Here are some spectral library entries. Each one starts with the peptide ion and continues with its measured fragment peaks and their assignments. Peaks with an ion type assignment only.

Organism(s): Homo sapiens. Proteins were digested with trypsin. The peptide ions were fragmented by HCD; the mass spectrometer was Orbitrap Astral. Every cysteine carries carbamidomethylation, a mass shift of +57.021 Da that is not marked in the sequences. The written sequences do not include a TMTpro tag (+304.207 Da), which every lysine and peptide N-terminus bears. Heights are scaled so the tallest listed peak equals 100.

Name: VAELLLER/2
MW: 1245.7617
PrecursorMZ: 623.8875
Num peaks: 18
112.086 7 imm(R-NH3)
158.092 9 y1-NH3+
175.118 100 y1+
287.134 12 y2-NH3+
305.216 6 intact tag
314.169 14 int AEL
376.287 12 a1+
400.221 11 y3-NH3+
404.284 7 b1+
413.243 9 y7-H2O++
475.320 7 b2+
513.304 7 y4-NH3+
604.357 26 b3+
643.415 21 y5+
717.443 55 b4+
830.527 34 b5+
843.493 27 y7+
943.609 8 b6+
Est. probability: 0.99